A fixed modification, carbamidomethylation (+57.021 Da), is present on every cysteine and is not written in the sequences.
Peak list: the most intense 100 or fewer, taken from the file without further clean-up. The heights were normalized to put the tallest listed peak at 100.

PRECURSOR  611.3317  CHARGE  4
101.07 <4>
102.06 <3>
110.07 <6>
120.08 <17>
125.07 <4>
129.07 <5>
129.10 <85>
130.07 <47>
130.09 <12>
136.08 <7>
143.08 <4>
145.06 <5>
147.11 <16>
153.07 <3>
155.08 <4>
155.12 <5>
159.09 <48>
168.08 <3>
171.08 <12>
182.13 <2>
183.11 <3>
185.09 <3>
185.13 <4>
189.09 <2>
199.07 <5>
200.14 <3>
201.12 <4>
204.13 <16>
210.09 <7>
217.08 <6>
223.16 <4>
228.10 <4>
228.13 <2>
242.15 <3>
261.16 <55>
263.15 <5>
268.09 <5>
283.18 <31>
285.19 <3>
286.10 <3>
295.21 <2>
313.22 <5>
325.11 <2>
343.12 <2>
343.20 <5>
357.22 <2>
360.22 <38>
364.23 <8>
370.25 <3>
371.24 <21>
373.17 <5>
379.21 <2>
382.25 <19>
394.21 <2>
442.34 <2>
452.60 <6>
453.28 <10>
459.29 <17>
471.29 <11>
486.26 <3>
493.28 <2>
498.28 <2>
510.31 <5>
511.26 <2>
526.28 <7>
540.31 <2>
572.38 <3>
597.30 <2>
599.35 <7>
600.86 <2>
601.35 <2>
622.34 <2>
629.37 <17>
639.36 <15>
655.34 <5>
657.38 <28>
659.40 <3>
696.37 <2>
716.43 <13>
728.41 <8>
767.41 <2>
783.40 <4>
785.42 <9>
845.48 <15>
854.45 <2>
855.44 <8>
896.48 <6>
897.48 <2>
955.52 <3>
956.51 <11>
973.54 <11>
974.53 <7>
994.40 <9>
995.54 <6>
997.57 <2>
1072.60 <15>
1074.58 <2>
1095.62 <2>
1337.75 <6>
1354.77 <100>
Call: KALGTWAGSTDPGKVQEGSIVVGGK
Confidence in the match: 99%
Modified residues: none | Monoisotopic mass: 2441.2914 Da | Mass error: +2.6 ppm | Observed mass: 2441.298 Da
Peak identities: y1 +K at 147.11 | y2 +G at 204.13 | y3 +G at 261.16 | y4 +V at 360.22 | y5 +V at 459.29 | y6 +I at 572.38 | y8 +GS at 716.43 | y9 +E at 845.48 | y10 +Q at 973.54 | y11 +V at 1072.60 | y12^2 +K at 600.86 | y13^2 +G at 629.37 | y14 +P at 1354.77 | b2 +KA at 200.14 | b3 +L at 313.22 | b4 +G at 370.25 | b5 +T at 471.29 | b6 +W at 657.38 | b7 +A at 728.41 | b8 +G at 785.42 | y1-H2O at 129.10 | y1-NH3 at 130.09 | y4-NH3 at 343.20 | y10-NH3 at 956.51 | y14-NH3 at 1337.75 | b2-H2O at 182.13 | b2-NH3 at 183.11 | b3-H2O at 295.21 | b5-H2O at 453.28 | b6-H2O at 639.36 | b9-H2O at 854.45 | b9-NH3 at 855.44 | int AG at 129.07 | int GS at 145.06 | int PG at 155.08 | int ST-H2O at 171.08 | int AL at 185.13 | int ST at 189.09 | int TD-H2O at 199.07 | int SI at 201.12 | int TD at 217.08 | int VQ at 228.13 | int ALG at 242.15 | int PGK at 283.18 | int GKV at 285.19 | int GSIV at 357.22 | int PGKV at 382.25 | int PGKVQ at 510.31 | imm Q at 101.07 | imm E at 102.06 | imm W at 159.09

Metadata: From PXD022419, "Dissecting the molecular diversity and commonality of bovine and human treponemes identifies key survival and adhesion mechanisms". Sample conditions: material: cell pellet. Enzyme used for proteolysis: trypsin. Run on Q Exactive.